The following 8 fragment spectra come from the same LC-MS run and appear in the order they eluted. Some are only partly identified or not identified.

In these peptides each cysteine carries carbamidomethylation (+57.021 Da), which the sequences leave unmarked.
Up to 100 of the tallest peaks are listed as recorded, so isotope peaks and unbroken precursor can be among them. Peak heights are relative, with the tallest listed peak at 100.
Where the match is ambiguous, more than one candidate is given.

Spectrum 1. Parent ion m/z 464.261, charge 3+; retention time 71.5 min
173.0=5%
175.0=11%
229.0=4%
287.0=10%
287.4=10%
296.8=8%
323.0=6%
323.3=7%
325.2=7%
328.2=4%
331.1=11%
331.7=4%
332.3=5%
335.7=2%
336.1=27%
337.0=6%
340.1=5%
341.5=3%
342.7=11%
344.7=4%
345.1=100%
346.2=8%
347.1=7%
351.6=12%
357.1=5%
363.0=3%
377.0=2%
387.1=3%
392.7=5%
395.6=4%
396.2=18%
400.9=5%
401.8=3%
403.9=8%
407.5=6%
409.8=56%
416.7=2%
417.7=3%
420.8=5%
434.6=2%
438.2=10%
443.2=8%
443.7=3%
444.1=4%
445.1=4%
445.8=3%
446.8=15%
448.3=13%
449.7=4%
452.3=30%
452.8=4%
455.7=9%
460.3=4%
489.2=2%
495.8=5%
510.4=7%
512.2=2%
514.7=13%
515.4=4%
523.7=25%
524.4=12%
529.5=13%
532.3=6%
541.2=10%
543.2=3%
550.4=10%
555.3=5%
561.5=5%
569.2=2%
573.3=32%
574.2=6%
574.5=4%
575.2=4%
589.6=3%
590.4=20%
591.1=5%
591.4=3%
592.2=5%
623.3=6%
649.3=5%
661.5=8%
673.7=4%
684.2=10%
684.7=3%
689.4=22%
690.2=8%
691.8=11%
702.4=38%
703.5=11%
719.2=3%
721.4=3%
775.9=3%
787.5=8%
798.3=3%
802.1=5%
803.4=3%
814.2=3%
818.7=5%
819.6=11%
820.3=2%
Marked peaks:
| m/z | ion |
|---|---|
| 175.0 | y1 +R |
| 460.3 | y4 +N(deam)GI |
| 573.3 | y5 +L |
| 702.4 | y6 +E |
| 351.6 | y6++ |
| 489.2 | b5 |
| 590.4 | b6 +T |
| 689.4 | b7 +V |
| 409.8 | b8++ +E |
| 523.7 | b10++ +LN(deam) |
| 342.7 | y6-H2O++ |
| 287.4 | y5++ or b6-NH3++ |
| 345.1 | y3 or b7++ |
| 574.2 | y5 isotope |
| 703.5 | y6 isotope |
Top candidate: VKGGFTVELN(deam)GIR - fairly high

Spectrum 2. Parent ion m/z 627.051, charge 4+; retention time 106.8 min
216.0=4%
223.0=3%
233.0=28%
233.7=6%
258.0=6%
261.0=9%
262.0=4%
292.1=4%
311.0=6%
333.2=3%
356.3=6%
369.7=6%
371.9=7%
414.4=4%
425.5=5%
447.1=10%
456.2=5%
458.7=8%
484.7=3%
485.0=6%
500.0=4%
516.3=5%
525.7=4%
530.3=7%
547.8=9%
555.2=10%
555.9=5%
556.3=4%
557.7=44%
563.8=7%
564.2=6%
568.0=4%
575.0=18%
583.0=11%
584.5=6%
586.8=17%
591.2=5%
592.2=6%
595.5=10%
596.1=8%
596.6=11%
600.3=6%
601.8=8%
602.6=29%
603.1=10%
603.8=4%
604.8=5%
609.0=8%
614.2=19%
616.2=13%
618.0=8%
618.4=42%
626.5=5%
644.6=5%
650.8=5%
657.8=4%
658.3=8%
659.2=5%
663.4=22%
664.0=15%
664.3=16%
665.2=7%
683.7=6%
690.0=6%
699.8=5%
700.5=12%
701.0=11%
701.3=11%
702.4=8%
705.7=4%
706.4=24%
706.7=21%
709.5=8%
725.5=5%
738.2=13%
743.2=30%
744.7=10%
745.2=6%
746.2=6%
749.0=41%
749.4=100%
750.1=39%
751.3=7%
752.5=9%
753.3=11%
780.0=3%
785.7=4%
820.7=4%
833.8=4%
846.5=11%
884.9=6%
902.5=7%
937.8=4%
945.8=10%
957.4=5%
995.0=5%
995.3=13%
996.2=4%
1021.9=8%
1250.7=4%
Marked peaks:
| m/z | ion |
|---|---|
| 333.2 | y3 +ASR |
| 447.1 | y4 +N |
| 738.2 | y6 +YK |
| 752.5 | y12++ |
| 902.5 | y14++ +NW |
| 663.4 | y16+++ +LA |
| 706.7 | y17+++ +Q(deam) |
| 749.4 | y18+++ +E |
| 749.0 | b18+++ |
| 614.2 | b5-NH3 |
Top candidate: CVEQ(deam)LANWHKELEEYKNASR - medium; else CVEQLAN(deam)WHKELEEYKNASR - very low
Localization is not certain.

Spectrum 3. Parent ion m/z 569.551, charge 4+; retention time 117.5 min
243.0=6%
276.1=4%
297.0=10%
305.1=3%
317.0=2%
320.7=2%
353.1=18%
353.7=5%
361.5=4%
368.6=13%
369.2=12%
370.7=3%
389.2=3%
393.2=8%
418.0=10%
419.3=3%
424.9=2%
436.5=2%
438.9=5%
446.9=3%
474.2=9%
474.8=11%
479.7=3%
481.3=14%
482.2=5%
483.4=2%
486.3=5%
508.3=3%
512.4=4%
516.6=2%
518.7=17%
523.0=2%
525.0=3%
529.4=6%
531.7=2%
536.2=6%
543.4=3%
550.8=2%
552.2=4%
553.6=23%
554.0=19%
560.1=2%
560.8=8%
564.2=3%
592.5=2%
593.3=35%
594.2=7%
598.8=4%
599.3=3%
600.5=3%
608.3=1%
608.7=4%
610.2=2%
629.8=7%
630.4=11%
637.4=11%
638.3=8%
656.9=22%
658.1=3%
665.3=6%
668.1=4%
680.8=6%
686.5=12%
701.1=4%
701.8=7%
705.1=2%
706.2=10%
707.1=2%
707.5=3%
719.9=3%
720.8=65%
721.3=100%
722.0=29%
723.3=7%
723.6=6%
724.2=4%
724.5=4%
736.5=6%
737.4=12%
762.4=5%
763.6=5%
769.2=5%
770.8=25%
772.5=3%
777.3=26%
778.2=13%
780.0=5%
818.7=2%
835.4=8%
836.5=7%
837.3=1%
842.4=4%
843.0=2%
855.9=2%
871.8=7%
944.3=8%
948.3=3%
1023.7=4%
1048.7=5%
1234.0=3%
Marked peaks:
| m/z | ion |
|---|---|
| 276.1 | y2 +TR |
| 389.2 | y3 +L |
| 536.2 | y4 +M(ox) |
| 593.3 | y5 +G |
| 835.4 | y7 +IE |
| 770.8 | y14++ |
| 393.2 | b4 |
| 637.4 | b6 +PF |
| 736.5 | b7 +V |
| 368.6 | b7++ |
| 656.9 | b13++ |
| 721.3 | b14++ +Q |
| 481.3 | b14+++ |
| 777.3 | b15++ +I |
| 518.7 | b15+++ |
| 594.2 | y5 isotope |
Top candidate: AHLAPFVPGHSVVQIEGM(ox)LTR - fairly high

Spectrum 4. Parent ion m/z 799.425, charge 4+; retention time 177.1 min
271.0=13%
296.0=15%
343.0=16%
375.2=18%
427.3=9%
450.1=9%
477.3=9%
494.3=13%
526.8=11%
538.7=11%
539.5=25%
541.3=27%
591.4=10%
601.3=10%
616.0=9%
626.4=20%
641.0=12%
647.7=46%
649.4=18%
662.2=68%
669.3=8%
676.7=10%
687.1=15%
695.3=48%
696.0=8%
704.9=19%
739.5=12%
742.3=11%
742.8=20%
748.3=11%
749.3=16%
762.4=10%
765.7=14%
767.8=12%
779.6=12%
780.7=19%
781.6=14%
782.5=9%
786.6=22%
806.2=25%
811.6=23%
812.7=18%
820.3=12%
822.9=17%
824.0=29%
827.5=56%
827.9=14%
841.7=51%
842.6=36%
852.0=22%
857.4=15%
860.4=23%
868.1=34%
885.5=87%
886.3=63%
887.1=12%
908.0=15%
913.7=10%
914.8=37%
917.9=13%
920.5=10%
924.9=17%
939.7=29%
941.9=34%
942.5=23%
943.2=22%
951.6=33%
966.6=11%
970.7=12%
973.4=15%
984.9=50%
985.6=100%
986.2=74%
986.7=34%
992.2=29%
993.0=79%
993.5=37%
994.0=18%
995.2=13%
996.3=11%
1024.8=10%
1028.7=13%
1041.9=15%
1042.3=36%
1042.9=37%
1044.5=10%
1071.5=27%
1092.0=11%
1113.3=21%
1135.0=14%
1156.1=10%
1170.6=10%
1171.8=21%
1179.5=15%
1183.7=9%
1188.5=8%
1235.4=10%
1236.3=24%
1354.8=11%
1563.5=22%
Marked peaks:
| m/z | ion |
|---|---|
| 591.4 | y10++ |
| 841.7 | y15++ |
| 941.9 | y17++ +IS |
| 993.0 | y18++ +T |
| 662.2 | y18+++ |
| 1042.3 | y19++ +V |
| 695.3 | y19+++ |
| 1092.0 | y20++ +V |
| 1170.6 | y22++ +GT |
| 951.6 | y27+++ |
| 343.0 | b3 +LQT |
| 626.4 | b6 +LGL |
| 1236.3 | b24++ |
| 857.4 | y24+++ or b17++ |
| 885.5 | y16++ or b18++ |
| 985.6 | y28+++ or a10 |
Top candidate: LQTLGLTQGTVVTISAEGEDEQ(deam)KAVEHLVK - medium

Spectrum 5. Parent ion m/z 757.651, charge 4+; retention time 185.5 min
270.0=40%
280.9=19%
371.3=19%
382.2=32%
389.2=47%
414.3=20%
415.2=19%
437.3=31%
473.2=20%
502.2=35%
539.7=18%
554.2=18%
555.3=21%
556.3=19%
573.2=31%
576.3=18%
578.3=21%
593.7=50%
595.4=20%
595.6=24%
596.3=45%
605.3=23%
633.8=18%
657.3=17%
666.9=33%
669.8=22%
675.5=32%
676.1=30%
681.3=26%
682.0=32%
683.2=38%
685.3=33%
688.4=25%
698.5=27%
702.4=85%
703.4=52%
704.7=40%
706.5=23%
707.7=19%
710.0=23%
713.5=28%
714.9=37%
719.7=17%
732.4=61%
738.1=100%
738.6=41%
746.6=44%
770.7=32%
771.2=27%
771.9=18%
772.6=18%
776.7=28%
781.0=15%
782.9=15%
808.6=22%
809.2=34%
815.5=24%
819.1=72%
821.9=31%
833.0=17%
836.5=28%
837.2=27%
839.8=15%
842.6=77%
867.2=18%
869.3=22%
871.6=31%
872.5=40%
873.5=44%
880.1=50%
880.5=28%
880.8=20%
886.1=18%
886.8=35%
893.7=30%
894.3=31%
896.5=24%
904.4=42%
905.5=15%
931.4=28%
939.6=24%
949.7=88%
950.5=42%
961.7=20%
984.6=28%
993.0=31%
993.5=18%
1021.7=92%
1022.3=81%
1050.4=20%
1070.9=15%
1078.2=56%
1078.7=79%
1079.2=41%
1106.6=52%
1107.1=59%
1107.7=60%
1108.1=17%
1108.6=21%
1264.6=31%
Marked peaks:
| m/z | ion |
|---|---|
| 389.2 | y3 +QNK |
| 502.2 | y4 +L |
| 573.2 | y5 +A |
| 702.4 | y6 +E |
| 815.5 | y7 +I |
| 872.5 | y8 +G |
| 605.3 | b5 |
| 771.2 | b14++ |
| 949.7 | b17++ +PFI |
| 993.0 | b18++ +S |
| 1021.7 | b19++ +G |
| 1078.2 | b20++ +I |
| 1106.6 | b21++ +G |
| 842.6 | b24+++ +IEA |
| 555.3 | y5-H2O |
| 371.3 | b3 or y3-H2O |
Top candidate: VDRSFGDIPLVHGM(ox)PFISGIGIEALQNK as its M+1 isotope - high

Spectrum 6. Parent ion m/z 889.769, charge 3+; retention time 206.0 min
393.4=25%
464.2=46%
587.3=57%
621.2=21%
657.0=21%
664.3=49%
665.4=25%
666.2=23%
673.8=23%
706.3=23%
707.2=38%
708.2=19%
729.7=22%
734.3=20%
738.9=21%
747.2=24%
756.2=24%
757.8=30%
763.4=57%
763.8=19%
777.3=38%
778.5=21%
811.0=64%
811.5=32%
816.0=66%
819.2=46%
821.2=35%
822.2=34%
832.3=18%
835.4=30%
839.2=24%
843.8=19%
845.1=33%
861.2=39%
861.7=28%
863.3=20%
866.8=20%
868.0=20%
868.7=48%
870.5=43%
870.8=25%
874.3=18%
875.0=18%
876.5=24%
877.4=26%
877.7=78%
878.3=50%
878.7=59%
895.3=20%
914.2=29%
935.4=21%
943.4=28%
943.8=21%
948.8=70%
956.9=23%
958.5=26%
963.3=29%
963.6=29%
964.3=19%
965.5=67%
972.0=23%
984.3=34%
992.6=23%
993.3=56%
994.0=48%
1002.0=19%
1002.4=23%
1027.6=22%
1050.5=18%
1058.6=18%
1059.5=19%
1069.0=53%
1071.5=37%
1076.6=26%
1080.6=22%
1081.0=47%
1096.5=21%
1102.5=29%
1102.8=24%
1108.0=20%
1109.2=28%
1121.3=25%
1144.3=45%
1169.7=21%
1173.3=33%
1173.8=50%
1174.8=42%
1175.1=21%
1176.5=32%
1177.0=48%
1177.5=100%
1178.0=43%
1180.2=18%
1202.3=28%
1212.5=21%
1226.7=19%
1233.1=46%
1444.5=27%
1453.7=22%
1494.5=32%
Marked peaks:
| m/z | ion |
|---|---|
| 464.2 | y4 |
| 664.3 | y6 +IS |
| 763.4 | y7 +V |
| 876.5 | y8 +L |
| 963.6 | y9 +S |
| 1076.6 | y10 +L |
| 1173.8 | y11 +P |
| 587.3 | y11++ |
| 1177.0 | y21++ |
| 747.2 | b12++ |
| 1002.4 | b17++ |
| 1058.6 | b18++ or y10-H2O |
| 665.4 | y6 isotope |
| 1174.8 | y11 isotope |
Top candidate: WQEGNEEREM(ox)TSPLSLVISAFAR as its M+1 isotope - high

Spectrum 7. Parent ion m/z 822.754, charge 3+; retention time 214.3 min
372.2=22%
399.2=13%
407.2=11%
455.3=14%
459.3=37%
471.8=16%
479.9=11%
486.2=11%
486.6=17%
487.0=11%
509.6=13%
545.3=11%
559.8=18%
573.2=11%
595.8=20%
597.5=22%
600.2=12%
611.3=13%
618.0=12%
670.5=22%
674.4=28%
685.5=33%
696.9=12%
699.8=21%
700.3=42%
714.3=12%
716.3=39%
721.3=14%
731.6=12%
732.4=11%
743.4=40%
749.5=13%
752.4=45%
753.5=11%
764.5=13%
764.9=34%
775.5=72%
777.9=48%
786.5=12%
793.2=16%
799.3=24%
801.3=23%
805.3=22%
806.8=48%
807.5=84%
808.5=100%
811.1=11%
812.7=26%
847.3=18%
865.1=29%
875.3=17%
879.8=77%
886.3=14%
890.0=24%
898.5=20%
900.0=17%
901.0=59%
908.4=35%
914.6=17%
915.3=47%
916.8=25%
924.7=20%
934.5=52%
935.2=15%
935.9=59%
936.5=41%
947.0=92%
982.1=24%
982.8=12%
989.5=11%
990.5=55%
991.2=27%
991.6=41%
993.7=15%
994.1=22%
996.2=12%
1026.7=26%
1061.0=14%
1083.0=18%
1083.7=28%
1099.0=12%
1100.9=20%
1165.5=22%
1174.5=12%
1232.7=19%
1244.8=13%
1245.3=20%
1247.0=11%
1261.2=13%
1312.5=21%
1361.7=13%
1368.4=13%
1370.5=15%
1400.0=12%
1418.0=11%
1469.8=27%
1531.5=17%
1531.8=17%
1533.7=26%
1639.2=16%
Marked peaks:
| m/z | ion |
|---|---|
| 597.5 | y5 |
| 807.5 | y7 +PL |
| 700.3 | y11++ |
| 743.4 | y12++ +S |
| 898.5 | y14++ +FY |
| 934.5 | y15++ +A |
| 990.5 | y16++ +L |
| 1083.0 | y18++ +NA |
| 487.0 | b5 |
| 600.2 | b6 +L |
| 1368.4 | b12 |
| 1531.5 | b13 +Y |
| 399.2 | b4-NH3 |
| 801.3 | b8-NH3 |
| 935.9 | b16++ or y8 |
Top candidate: N(deam)GENALAFYSHYYQPLPLVLR - medium; else NGEN(deam)ALAFYSHYYQPLPLVLR - very low
Localization is not certain.

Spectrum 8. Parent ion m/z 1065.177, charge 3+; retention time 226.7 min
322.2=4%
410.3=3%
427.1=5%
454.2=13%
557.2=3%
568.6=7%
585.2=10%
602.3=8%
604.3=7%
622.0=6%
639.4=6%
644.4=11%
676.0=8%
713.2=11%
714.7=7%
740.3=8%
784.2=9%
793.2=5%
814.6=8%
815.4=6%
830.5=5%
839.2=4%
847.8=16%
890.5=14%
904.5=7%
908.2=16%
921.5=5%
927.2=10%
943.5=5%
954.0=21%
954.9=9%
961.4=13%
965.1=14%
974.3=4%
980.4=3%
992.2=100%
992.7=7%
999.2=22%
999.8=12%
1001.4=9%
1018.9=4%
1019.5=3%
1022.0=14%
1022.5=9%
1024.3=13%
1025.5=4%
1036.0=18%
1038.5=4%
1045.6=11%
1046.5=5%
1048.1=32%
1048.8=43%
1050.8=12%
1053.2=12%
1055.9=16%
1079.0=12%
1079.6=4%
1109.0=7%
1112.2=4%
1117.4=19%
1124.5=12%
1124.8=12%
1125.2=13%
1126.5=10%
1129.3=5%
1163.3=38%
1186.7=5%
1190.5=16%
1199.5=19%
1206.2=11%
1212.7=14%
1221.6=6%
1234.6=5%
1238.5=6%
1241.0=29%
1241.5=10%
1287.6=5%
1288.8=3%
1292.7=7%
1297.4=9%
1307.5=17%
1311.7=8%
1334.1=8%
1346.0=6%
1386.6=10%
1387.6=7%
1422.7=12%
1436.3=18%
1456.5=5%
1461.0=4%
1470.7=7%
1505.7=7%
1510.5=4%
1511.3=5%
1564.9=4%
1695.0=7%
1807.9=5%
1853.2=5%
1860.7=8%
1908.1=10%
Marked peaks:
| m/z | ion |
|---|---|
| 322.2 | y2 +FR |
| 713.2 | y5 +EDF |
| 961.4 | y7 +FT |
| 1124.5 | y8 +Y |
| 1287.6 | y9 +Y |
| 644.4 | y9++ |
| 1386.6 | y10 +V |
| 639.4 | b6 |
| 1238.5 | b13 |
| 847.8 | b17++ |
| 1807.9 | b18 +I |
| 904.5 | b18++ |
| 954.0 | b19++ +V |
| 1117.4 | b21++ +YY |
| 1190.5 | b22++ +F |
| 1241.0 | b23++ +T |
| 1510.5 | b27++ |
| 943.5 | y7-H2O |
| 1212.7 | y21-H2O++ |
| 1387.6 | y10 isotope |
Top candidate: ALYSGM(ox)LN(deam)ASGGVIDDLIVYYFTEDFFR - medium

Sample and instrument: Source species: Escherichia coli. Paraformaldehyde-fixed cells separated into soluble and inclusion body fractions; DTT/iodoacetamide, trypsin digestion, C18 cleanup; nanoLC on C18 PepMap 50 cm; Orbitrap Elite positive mode, DDA top 20, ion-trap MS/MS. Sample details: material: cells. Digestion enzyme: trypsin. Instrument: LTQ Orbitrap Elite. Fragment masses are of low resolution, good to about 0.5 m/z.